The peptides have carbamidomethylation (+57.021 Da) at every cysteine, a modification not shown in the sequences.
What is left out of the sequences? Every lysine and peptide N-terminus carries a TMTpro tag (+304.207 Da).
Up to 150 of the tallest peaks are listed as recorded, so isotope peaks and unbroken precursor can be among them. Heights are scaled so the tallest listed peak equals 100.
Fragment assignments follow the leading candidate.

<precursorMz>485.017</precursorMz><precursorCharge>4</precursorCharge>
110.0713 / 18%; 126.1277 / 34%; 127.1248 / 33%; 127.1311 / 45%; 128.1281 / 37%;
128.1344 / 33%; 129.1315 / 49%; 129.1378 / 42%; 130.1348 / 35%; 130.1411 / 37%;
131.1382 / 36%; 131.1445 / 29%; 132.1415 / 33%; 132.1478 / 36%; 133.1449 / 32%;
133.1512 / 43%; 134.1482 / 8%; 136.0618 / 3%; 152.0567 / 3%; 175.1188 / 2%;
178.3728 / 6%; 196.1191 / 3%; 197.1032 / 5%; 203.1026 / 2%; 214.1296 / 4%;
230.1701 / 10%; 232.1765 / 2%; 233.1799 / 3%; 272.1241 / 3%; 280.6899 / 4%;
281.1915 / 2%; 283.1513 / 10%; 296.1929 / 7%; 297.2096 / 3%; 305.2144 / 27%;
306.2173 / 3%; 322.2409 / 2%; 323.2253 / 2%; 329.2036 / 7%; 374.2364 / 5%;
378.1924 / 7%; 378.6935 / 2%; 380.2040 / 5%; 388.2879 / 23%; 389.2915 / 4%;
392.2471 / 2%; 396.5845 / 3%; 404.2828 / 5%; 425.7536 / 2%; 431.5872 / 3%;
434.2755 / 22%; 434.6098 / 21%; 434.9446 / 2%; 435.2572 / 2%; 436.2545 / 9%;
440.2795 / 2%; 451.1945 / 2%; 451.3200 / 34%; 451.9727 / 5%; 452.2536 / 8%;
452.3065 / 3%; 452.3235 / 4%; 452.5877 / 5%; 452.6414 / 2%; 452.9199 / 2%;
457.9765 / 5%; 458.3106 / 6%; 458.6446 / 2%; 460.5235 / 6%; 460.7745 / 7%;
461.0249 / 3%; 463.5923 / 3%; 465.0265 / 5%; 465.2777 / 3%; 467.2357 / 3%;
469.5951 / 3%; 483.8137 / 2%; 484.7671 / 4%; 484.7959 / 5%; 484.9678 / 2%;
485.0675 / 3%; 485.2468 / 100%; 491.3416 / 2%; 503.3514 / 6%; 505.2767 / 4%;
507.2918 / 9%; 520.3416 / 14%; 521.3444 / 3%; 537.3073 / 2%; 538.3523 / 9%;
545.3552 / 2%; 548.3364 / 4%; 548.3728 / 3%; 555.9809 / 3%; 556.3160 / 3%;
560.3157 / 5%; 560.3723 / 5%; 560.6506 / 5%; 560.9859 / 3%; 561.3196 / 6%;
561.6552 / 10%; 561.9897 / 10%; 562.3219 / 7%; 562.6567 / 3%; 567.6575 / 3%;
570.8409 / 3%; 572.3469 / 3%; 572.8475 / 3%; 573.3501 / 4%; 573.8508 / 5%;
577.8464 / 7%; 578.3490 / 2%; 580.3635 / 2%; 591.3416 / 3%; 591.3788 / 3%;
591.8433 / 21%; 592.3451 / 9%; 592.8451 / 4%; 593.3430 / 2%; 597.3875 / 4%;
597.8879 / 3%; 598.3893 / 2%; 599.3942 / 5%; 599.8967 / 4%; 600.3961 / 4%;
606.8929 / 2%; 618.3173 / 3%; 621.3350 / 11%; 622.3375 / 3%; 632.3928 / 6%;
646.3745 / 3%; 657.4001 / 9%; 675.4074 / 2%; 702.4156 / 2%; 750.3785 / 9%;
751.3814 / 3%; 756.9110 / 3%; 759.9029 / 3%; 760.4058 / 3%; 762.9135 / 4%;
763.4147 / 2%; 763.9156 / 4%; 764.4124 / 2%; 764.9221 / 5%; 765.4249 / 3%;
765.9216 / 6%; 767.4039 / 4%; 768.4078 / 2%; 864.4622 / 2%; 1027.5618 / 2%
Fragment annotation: 451.3200 [y1], 618.3173 [y2], 378.1924 [y3(2+)], 436.2545 [b1], 507.2918 [b2], 621.3350 [b3], 750.3785 [b4], 591.8433 [b5(2+)], 520.3416 [y2-98], 657.4001 [y3-98], 329.2036 [y3-98(2+)], 545.3552 [y4-98(2+)], 702.4156 [y7-98(2+)], 460.5235 [precursor-98(4+)], 110.0713 [Imm-H], 305.2144 [cleaved tag], 126.1277 [tag reporter], 127.1248 [tag reporter], 127.1311 [tag reporter], 128.1281 [tag reporter], 128.1344 [tag reporter], 129.1315 [tag reporter], 129.1378 [tag reporter], 130.1348 [tag reporter], 130.1411 [tag reporter], 131.1382 [tag reporter], 131.1445 [tag reporter], 132.1415 [tag reporter], 132.1478 [tag reporter], 133.1449 [tag reporter], 133.1512 [tag reporter], 134.1482 [tag reporter], 306.2173 [cleaved tag isotope], 378.6935 [y3(2+) isotope], 460.7745 [precursor-98(4+) isotope], 461.0249 [precursor-98(4+) 2nd isotope], 521.3444 [y2-98 isotope], 592.3451 [b5(2+) isotope], 592.8451 [b5(2+) 2nd isotope], 593.3430 [b5(2+) 3rd isotope], 622.3375 [b3 isotope], 751.3814 [b4 isotope]
Proposed peptide: MANEKHS(ph)K
Match confidence: firm, 99%
Modifications: phosphorylation on S7
Monoisotopic mass: 1936.0423 Da
Cleavages seen: 7 of 7
Order not fixed by the main ion series: none

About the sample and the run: Source species: Mus musculus. The sample: material: pancreas tissue; extract: phosphopeptide enrichment (Fe-NTA). Digestion: trypsin. Acquisition: HCD on Orbitrap Fusion Lumos.